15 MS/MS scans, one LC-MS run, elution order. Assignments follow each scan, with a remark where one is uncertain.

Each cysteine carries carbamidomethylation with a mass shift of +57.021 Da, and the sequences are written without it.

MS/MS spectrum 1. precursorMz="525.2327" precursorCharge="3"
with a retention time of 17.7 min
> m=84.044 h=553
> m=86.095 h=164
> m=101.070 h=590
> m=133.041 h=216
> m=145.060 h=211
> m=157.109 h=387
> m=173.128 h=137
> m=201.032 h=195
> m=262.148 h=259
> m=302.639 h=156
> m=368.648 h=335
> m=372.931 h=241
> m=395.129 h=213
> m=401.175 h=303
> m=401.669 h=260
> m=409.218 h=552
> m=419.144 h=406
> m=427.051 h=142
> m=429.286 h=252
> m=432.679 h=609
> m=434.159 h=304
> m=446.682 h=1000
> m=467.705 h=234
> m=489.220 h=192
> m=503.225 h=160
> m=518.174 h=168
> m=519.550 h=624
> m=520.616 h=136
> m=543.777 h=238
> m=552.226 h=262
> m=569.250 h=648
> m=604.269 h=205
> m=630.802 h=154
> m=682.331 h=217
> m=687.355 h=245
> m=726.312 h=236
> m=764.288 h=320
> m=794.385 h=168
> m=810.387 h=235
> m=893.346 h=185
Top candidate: [Formyl]-MHHIGCQLCFSR
ID confidence: favoured, 80%
Could also be: something unlisted [outside chance, 20%]
Observed mass: 1572.676 Da
Matched peaks: 84.044 = imm. Q-NH3; 86.095 = imm. L/I; 101.070 = imm. Q; 133.041 = imm. C(cam); 157.109 = y1-H2O; 262.148 = y2; 302.639 = b5++; 409.218 = y3; 434.159 = b3; 446.682 = b7++; 503.225 = b8++; 519.550 = precursor-NH3+++; 552.226 = y4-NH3; 569.250 = y4; 604.269 = b5; 682.331 = y5; 764.288 = b6; 810.387 = y6

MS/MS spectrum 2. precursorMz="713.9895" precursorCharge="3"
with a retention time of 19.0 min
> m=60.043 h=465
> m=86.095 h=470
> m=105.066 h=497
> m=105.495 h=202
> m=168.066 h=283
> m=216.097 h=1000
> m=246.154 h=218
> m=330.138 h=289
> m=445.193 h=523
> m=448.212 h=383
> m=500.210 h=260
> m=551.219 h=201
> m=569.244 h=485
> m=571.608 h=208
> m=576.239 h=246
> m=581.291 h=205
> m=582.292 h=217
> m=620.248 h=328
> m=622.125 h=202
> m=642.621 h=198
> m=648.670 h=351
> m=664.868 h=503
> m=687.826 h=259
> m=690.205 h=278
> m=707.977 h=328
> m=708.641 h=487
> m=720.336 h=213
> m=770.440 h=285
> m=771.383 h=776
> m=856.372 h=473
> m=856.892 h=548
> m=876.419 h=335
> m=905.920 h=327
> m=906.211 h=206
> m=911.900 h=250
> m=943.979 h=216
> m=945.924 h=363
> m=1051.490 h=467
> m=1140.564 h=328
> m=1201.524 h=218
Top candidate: SQNVYELQEAGIGGICHAR + a calcium ion in place of two protons (+37.947 Da) (site open)
ID confidence: uncertain, 40%
Could also be: something unlisted [uncertain, 60%]
Observed mass: 2138.947 Da
Matched peaks: 60.043 = a1; 86.095 = imm. L/I; 216.097 = b2; 246.154 = y2; 330.138 = b3; 707.977 = precursor-H2O+++; 856.372 = y15++; 905.920 = y16++; 1140.564 = y11

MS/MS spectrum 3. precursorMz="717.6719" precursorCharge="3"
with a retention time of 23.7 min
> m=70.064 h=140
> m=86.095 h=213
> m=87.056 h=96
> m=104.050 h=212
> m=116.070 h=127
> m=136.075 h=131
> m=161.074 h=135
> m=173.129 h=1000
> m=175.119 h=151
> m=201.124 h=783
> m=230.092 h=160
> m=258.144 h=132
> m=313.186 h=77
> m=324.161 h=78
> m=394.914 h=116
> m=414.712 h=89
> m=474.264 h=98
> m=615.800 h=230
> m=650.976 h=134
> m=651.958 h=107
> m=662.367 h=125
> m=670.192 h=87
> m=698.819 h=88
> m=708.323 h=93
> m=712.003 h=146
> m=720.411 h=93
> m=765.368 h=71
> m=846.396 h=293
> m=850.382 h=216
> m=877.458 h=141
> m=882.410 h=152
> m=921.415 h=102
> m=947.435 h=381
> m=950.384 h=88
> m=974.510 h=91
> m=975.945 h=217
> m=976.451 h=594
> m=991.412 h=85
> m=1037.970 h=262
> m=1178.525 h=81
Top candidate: not identified
Observed mass: 2149.994 Da

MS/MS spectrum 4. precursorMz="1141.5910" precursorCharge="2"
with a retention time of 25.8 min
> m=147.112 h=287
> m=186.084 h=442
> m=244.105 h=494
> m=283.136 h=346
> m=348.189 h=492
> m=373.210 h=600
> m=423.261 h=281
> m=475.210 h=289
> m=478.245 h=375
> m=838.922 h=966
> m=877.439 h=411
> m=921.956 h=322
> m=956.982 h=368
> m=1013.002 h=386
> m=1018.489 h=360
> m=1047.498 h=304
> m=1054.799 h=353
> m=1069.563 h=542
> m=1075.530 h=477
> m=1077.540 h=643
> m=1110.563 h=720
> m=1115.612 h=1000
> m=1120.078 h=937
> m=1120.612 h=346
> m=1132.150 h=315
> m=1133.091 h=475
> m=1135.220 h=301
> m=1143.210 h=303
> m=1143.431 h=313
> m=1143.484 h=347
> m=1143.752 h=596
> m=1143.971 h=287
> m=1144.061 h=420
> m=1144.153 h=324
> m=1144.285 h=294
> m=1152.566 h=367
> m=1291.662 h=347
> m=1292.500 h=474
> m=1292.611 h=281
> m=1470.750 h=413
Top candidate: none found
Observed mass: 2281.167 Da

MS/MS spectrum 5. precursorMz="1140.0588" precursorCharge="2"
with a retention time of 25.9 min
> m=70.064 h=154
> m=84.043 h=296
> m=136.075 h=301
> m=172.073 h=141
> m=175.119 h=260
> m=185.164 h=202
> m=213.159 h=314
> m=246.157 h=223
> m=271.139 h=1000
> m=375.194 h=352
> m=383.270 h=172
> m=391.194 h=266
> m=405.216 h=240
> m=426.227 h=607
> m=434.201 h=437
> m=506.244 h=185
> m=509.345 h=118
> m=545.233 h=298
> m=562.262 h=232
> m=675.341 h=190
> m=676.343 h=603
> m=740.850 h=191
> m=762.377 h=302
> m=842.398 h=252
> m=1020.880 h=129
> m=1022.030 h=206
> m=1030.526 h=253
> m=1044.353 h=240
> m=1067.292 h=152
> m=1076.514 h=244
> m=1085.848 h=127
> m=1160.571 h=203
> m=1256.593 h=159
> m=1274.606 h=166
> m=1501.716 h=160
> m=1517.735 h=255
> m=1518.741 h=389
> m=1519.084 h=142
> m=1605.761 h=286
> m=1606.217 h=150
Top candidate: [Carbamyl]-QVYQISPFNEPTGVAVMEAR
ID confidence: probable, 90%
Molecular formula: C100H155N27O32S | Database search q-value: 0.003 | Observed mass: 2278.103 Da
Matched peaks: 70.064 = imm. P; 84.043 = imm. E-H2O; 136.075 = imm. Y; 172.073 = b1; 175.119 = y1; 246.157 = y2; 271.139 = b2; 375.194 = y3; 391.194 = int(VYQ); 405.216 = int(YQI); 434.201 = b3; 506.244 = y4; 545.233 = b4-NH3; 562.262 = b4; 675.341 = b5; 676.343 = y6; 762.377 = b6; 842.398 = b7-NH3; 1030.526 = y10; 1256.593 = y12-NH3; 1517.735 = y14; 1518.741 = y14 M+1

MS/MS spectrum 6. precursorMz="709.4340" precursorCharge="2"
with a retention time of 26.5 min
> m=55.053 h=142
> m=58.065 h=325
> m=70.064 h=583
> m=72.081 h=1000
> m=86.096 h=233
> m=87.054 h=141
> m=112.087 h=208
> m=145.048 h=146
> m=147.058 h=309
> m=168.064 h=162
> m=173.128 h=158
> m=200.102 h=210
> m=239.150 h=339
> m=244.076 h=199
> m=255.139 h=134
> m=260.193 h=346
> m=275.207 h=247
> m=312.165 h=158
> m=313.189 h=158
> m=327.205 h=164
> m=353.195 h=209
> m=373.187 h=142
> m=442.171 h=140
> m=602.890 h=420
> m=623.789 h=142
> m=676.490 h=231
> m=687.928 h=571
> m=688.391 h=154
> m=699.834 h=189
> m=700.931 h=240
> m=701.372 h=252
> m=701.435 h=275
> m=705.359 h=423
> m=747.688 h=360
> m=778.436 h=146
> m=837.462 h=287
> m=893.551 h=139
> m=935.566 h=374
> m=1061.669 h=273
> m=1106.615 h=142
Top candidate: [Carbamyl]-AVRLPLSLPVGPR
ID confidence: outside chance, 25%
Could also be: something unlisted [favoured, 75%]
Observed mass: 1416.853 Da
Matched peaks: 70.064 = imm. P; 72.081 = imm. V; 86.096 = imm. L/I; 87.054 = a1; 112.087 = imm. R-NH3; 312.165 = y3-NH3; 353.195 = b3-NH3; 602.890 = y11++; 700.931 = precursor-NH3++; 701.435 = precursor-NH3++ M+1; 893.551 = b8; 935.566 = y9

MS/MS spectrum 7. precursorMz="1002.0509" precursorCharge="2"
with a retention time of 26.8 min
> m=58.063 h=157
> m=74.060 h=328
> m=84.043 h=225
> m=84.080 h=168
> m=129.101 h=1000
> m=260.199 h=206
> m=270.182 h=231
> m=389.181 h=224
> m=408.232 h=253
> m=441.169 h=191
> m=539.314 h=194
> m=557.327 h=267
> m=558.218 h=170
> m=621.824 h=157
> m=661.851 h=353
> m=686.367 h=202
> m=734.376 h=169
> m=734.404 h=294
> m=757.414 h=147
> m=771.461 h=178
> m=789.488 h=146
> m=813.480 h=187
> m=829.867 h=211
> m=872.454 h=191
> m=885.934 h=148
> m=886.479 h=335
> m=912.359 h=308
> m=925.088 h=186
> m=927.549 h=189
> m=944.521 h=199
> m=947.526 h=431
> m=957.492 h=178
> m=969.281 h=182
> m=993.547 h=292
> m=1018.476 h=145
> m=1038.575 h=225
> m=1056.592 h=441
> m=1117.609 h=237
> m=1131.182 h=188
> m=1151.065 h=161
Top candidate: [Formyl]-LSSKLEISGLPENAYLLK
ID confidence: outside chance, 30%
Could also be: something unlisted [favoured, 70%]
Observed mass: 2002.087 Da
Matched peaks: 84.043 = imm. E-H2O; 84.080 = imm. K-NH3; 129.101 = y1-H2O; 260.199 = y2; 539.314 = b5-H2O; 557.327 = b5; 686.367 = b6; 734.376 = b14++; 872.454 = b16++; 886.479 = b8; 947.526 = y8; 993.547 = precursor-NH3++; 1038.575 = b10-H2O; 1056.592 = b10; 1117.609 = y10

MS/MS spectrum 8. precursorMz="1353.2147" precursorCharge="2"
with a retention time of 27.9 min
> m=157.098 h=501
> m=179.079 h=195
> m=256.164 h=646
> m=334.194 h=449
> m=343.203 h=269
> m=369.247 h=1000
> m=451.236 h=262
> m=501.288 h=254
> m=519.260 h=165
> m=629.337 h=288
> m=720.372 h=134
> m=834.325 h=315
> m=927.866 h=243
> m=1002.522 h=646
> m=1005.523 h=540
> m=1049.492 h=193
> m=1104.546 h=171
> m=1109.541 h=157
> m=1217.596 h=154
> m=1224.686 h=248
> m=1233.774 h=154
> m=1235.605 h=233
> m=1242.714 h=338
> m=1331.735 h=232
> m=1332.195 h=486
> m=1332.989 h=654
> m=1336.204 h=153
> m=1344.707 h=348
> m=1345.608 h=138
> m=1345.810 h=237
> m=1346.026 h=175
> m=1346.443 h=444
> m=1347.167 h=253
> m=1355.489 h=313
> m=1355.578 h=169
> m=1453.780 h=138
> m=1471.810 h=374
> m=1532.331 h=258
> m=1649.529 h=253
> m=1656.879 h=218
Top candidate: [Carbamyl]-IVLMPVHTDADIDKIQLEIQAGSR
ID confidence: uncertain, 40%
Could also be: something unlisted [uncertain, 60%]
Observed mass: 2704.415 Da
Matched peaks: 157.098 = b1; 256.164 = b2; 369.247 = b3; 1005.523 = y18++; 1217.596 = b11-H2O; 1224.686 = y11-H2O; 1235.605 = b11; 1242.714 = y11; 1344.707 = precursor-NH3++; 1453.780 = y13-NH3; 1656.879 = y15

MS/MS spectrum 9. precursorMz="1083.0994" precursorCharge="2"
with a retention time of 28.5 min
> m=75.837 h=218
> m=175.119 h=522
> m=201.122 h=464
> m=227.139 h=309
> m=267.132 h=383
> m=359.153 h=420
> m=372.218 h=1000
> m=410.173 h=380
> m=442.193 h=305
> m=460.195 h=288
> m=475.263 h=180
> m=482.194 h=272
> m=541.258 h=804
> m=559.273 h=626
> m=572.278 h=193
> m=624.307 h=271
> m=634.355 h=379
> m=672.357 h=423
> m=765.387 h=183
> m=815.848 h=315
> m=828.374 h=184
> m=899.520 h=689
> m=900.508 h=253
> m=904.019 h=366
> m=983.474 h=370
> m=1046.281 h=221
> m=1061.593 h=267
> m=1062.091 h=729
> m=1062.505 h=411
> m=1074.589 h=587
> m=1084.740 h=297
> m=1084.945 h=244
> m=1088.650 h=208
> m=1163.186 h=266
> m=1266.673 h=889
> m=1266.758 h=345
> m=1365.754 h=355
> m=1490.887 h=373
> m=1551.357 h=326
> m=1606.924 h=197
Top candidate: [Carbamyl]-SIDTVIKVPGVTLYYQGLR
ID confidence: outside chance, 35%
Could also be: something unlisted [favoured, 65%]
Observed mass: 2164.184 Da
Matched peaks: 175.119 = y1; 201.122 = int(TV); 359.153 = b3; 442.193 = b4-H2O; 460.195 = b4; 541.258 = b5-H2O; 559.273 = b5; 672.357 = b6; 899.520 = b8; 904.019 = y16++; 1074.589 = precursor-NH3++; 1266.673 = y11; 1365.754 = y12; 1606.924 = y14

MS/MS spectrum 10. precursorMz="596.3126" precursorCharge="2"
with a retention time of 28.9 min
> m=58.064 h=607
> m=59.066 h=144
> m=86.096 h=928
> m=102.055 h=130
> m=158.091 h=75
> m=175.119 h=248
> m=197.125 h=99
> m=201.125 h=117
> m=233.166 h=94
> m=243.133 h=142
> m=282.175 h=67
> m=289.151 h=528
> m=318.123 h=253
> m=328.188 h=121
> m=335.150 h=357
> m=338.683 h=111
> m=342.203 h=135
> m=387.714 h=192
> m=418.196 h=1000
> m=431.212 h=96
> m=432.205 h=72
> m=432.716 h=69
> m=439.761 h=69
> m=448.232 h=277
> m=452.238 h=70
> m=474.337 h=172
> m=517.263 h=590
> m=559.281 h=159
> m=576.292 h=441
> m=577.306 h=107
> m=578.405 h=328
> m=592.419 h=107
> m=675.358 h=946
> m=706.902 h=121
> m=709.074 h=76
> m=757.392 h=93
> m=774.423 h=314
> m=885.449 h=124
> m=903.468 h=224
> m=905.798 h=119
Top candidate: [Formyl]-FLEVVQLCR
ID confidence: probable, 90%
Molecular formula: C53H86N14O15S | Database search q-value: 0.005 | Observed mass: 1190.611 Da
Matched peaks: 86.096 = imm. L/I; 102.055 = imm. E; 158.091 = y1-NH3; 175.119 = y1; 243.133 = int(LE); 289.151 = b2; 318.123 = y2-NH3; 328.188 = int(EVV); 335.150 = y2; 342.203 = int(LEV); 387.714 = y6++; 418.196 = b3; 431.212 = y3-NH3; 448.232 = y3; 452.238 = y7++; 517.263 = b4; 576.292 = y4; 675.358 = y5; 757.392 = y6-NH3; 774.423 = y6; 885.449 = y7-H2O; 903.468 = y7

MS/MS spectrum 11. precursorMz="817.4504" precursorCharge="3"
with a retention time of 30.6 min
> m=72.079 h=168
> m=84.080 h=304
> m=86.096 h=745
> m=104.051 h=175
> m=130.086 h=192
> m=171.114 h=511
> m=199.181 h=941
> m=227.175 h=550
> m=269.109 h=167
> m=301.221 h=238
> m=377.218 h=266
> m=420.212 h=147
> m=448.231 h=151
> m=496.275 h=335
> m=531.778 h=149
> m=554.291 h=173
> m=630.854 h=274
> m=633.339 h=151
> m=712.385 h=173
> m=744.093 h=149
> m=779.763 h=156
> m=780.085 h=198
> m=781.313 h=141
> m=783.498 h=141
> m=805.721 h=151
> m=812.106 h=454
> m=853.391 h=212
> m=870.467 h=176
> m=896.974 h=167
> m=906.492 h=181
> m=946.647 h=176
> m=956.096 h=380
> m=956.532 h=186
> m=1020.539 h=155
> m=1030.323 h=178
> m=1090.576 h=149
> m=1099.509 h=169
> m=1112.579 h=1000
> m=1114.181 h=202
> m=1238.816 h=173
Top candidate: ILGQEVAFININKELLQQVMK + a sodium ion in place of a proton (+21.982 Da) (site open)
ID confidence: uncertain, 40%
Could also be: something unlisted [uncertain, 60%]
Observed mass: 2449.329 Da
Matched peaks: 72.079 = imm. V; 84.080 = imm. K-NH3; 86.096 = imm. L/I; 104.051 = imm. M; 130.086 = y1-NH3; 199.181 = a2; 227.175 = b2; 377.218 = y3; 633.339 = y5; 712.385 = b13-NH3++; 870.467 = y14++; 896.974 = y15-H2O++; 1112.579 = y19++

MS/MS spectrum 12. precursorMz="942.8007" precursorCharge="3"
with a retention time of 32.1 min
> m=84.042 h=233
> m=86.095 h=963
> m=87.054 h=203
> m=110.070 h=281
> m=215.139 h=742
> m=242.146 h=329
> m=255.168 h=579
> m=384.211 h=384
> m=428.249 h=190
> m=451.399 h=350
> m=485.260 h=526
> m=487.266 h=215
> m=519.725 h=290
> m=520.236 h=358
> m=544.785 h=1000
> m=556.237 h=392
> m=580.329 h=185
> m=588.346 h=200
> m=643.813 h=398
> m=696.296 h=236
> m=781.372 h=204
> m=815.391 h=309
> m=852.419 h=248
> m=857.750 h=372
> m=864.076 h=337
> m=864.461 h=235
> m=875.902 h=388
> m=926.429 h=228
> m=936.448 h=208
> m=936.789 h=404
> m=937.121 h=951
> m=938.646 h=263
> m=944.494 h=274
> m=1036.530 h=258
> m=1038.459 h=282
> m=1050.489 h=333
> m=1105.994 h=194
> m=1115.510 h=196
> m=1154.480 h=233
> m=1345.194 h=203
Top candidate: no peptide assigned
Observed mass: 2825.380 Da

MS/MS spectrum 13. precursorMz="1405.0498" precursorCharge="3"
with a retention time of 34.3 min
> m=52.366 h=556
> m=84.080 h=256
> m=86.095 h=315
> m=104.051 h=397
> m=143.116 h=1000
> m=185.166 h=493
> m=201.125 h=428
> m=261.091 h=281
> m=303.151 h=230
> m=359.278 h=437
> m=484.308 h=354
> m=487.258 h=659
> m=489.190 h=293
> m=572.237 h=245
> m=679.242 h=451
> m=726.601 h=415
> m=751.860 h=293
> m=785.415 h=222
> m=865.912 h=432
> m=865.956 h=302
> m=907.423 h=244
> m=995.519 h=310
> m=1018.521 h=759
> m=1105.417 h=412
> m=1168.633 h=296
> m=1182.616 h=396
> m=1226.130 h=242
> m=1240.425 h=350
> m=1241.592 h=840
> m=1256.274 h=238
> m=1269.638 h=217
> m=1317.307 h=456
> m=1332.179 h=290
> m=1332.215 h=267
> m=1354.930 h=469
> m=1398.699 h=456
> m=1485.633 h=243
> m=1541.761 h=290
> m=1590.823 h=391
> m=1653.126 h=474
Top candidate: not identified
Observed mass: 4212.128 Da

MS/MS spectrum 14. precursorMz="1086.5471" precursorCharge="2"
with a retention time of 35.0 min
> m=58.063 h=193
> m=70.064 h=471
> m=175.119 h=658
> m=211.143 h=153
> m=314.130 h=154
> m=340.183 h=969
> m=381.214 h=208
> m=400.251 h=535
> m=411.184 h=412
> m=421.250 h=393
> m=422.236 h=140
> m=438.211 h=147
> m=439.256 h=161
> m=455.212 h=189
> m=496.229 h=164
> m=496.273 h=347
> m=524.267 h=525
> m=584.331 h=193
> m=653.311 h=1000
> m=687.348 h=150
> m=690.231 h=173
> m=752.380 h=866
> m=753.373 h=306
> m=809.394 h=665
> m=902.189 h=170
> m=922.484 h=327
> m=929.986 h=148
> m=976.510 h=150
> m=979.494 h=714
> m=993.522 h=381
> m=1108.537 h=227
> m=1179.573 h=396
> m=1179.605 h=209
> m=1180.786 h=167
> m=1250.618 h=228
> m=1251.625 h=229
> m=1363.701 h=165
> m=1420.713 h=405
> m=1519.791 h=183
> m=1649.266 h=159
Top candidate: [Formyl]-VADPIEVGIAAEGLQEMFVR
ID confidence: probable, 90%
Molecular formula: C96H154N24O31S | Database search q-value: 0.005 | Observed mass: 2171.080 Da
Matched peaks: 70.064 = imm. P; 175.119 = y1; 211.143 = int(PI); 314.130 = b3; 340.183 = int(PIE); 411.184 = b4; 421.250 = y3; 455.212 = int(DPIE); 496.273 = a5; 524.267 = b5; 653.311 = b6; 752.380 = b7; 809.394 = b8; 922.484 = b9; 929.986 = y17++; 979.494 = y8; 993.522 = b10; 1108.537 = y9; 1179.573 = y10; 1250.618 = b13; 1251.625 = b13 M+1; 1363.701 = b14; 1420.713 = y13; 1519.791 = y14

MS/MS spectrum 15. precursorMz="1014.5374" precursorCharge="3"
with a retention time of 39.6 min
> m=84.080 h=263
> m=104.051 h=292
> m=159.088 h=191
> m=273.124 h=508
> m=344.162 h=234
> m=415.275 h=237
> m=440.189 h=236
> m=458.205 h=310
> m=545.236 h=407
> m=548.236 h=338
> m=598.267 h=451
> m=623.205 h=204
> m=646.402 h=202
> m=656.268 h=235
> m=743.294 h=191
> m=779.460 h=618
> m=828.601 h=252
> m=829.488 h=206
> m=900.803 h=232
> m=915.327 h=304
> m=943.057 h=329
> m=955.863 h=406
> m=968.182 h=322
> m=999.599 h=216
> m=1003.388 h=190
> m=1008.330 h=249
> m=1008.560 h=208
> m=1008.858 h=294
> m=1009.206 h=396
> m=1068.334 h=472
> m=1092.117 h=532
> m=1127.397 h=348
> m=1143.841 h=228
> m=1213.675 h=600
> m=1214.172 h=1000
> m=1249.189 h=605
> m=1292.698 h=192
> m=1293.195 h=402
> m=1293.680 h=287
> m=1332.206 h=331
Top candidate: [Formyl]-LMANSAGSVADLVEVGIRVEGLADVIMKR
ID confidence: uncertain, 40%
Could also be: something unlisted [uncertain, 60%]
Observed mass: 3040.590 Da
Matched peaks: 84.080 = imm. K-NH3; 104.051 = imm. M; 273.124 = b2; 344.162 = b3; 440.189 = b4-H2O; 458.205 = b4; 545.236 = b5; 598.267 = b6-H2O; 646.402 = y5; 656.268 = b7-NH3; 743.294 = b8-NH3; 1008.858 = precursor-NH3+++; 1092.117 = y20++; 1213.675 = y23++; 1214.172 = y23++ M+1; 1249.189 = y24++; 1292.698 = y25++; 1293.195 = y25++ M+1

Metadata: The proteins had been digested by trypsin. The spectra were recorded with CID fragmentation.